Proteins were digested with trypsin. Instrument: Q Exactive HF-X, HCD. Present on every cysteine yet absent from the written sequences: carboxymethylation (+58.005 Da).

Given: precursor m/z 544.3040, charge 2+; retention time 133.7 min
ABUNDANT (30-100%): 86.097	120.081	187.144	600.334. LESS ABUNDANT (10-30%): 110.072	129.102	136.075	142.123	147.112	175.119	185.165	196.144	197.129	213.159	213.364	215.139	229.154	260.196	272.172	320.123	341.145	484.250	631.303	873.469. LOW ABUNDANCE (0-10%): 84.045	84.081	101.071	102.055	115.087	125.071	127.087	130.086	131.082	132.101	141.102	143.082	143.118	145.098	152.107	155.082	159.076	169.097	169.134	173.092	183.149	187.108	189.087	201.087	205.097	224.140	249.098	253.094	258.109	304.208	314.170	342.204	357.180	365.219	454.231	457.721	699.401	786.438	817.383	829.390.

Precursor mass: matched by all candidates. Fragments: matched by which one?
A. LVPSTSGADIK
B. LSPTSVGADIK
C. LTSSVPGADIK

It's C: LTSSVPGADIK.

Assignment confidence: secure, 99%
Fragment annotation: imm L/I (86.10), y6 (600.33), a2 (187.14), b2 (215.14), PGAD internal (341.15), y1-18 (129.10), b2-18 (197.13), y9 (873.47), y1 (147.11), y2 (260.20), PGADI internal (454.23), imm K-17 (84.08), y1-17 (130.09), y7 (699.40), y8 (786.44)